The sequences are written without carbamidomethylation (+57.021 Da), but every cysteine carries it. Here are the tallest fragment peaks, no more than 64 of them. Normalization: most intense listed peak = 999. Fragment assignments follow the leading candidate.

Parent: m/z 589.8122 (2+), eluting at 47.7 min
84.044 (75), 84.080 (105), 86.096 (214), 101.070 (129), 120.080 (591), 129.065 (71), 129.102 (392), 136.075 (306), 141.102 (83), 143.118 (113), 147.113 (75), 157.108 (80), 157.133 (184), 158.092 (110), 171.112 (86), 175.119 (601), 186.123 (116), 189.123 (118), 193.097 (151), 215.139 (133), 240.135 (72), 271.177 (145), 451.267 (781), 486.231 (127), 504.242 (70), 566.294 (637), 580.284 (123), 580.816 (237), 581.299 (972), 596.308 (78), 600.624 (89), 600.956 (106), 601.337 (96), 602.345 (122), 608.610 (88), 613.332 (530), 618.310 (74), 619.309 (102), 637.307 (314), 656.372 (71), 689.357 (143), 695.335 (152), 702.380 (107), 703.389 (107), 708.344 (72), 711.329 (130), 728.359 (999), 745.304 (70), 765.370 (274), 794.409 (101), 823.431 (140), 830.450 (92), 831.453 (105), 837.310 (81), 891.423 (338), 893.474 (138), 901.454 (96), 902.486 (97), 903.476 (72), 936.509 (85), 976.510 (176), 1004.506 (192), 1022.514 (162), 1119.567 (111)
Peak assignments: 175.119 [y1 +R] | 451.267 [y3 +YL] | 566.294 [y4 +D] | 794.409 [y6 +LD] | 893.474 [y7 +V] | 1022.514 [y8 +E] | 613.332 [b5] | 728.359 [b6 +D] | 891.423 [b7 +Y] | 1004.506 [b8 +L] | 157.108 [y1-H2O] | 158.092 [y1-NH3] | 271.177 [y2-NH3] | 596.308 [b5-NH3] | 711.329 [b6-NH3] | 976.510 [a8] | 581.299 [prec-NH3++] | 84.044 [imm(E-H2O)] | 86.096 [imm(L/I)] | 136.075 [imm(Y)]
Call: REVLDDYLR
How sure: almost certain
Monoisotopic mass: 1177.6091 Da
Precursor mass error: +0.6 ppm
Share of listed intensity explained: 54%
Bonds covered: 7 of 8
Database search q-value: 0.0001
From protein: Geranylgeranyl diphosphate reductase, chloroplastic (KIW84_041657, A0A9D4XD85)

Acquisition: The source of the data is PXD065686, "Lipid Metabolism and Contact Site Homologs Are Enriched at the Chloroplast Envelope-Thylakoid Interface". The sample analysed here came from Lathyrus oleraceus. Sample conditions: material: chloroplast membrane fraction; extract: sucrose gradient membrane fraction, in-gel tryptic digest. Proteins were digested with trypsin. These spectra were measured on Orbitrap Eclipse.